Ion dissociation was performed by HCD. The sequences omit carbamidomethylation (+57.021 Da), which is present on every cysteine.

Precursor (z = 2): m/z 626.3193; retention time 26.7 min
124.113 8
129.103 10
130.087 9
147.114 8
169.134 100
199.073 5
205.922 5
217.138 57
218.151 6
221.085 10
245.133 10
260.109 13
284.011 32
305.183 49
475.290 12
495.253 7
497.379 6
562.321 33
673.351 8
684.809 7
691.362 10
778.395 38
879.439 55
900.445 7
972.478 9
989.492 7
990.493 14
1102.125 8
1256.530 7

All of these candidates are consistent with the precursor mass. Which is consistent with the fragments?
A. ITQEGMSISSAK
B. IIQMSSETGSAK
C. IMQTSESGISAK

C fits best.

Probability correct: 99%
Ions assigned: 217.138 a2 | 879.439 y9 | 305.183 y3 | 778.395 y8 | 562.321 y6 | 260.109 internal MQ | 475.290 y5 | 691.362 y7 | 129.103 y1-H2O | 245.133 b2 | 130.087 y1-NH3 | 673.351 y7-H2O | 147.114 y1 | 989.492 y10-H2O | 495.253 y10-H2O^2 | 218.151 y2